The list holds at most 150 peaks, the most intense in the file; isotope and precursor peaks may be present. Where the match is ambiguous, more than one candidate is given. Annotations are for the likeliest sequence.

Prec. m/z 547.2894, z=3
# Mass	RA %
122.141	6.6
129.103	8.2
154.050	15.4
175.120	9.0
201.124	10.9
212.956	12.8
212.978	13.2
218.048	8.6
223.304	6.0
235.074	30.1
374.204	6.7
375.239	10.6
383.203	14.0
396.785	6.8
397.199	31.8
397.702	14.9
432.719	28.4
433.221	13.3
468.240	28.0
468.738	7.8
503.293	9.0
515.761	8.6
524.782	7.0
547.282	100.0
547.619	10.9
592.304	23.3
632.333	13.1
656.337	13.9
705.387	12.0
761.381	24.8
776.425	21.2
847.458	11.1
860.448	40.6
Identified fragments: y1+ +R at 175.120, y6+ at 592.304, y7+ +L at 705.387, y8+ +A at 776.425, y9+ +A at 847.458, b5+ at 656.337, b6++ +H at 397.199, b7++ +A at 432.719, b8++ +A at 468.240, b9++ +L at 524.782, b6++ 13C at 397.702, b7++ 13C at 433.221, b8++ 13C at 468.738
Peptide call: ERELQHAALGSTATR
P(correct): 90%
Chemical formula: C67H114N24O24
Protein match: Secretory carrier-associated membrane protein 3 (SCAMP3, Q58DR5)
Residues: 117-131
Taxon: Bos taurus
Observed mass: 1638.846 Da
Apparently also in the isolation window: SM(ox)VEEGTGLR, charge 2, m/z 547.76; its peaks: b2+ at 235.074, y5+ at 503.293, y6+ at 632.333, y7+ at 761.381, y8+ at 860.448

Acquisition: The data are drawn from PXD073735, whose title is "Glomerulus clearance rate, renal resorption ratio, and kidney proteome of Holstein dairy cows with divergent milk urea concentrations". Species of origin: Bos taurus. Digestion was done with trypsin. Measured on Q Exactive HF.